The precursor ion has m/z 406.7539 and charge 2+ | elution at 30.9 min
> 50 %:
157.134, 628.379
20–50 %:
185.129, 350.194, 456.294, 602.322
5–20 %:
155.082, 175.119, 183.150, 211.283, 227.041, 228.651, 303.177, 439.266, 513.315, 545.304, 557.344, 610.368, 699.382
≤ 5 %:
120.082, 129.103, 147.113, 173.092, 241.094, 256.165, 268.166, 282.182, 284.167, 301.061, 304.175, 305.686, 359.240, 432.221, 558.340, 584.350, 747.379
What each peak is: 175.119 y1 +R; 359.240 y3 +LA; 456.294 y4 +P; 228.651 y4^2; 557.344 y5 +T; 628.379 y6 +A; 185.129 b2 +AI; 256.165 b3 +A; 439.266 y4-17; 610.368 y6-18; 305.686 y6-18^2; 157.134 a2; 155.082 internal-AT-18; 173.092 internal-AT; 282.182 internal-PLA
Best match: AIATPLAR
Confidence in the match: 0.99
Elemental formula: C36H65N11O10
Monoisotopic mass: 811.4916 Da
Share of listed intensity explained: 66%
Cleavages seen: 5 of 7
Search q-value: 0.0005
From protein: Dehydrogenase complex, E2 component, dihydrolipoamide acetyltransferase (BruAb2_1023, F8WJQ8)
Position in protein: 115-122
Neutral mass: 811.493 Da

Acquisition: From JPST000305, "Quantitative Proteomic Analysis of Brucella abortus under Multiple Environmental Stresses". Derived from Brucella abortus. enzyme=trypsin. MS instrument: Q Exactive.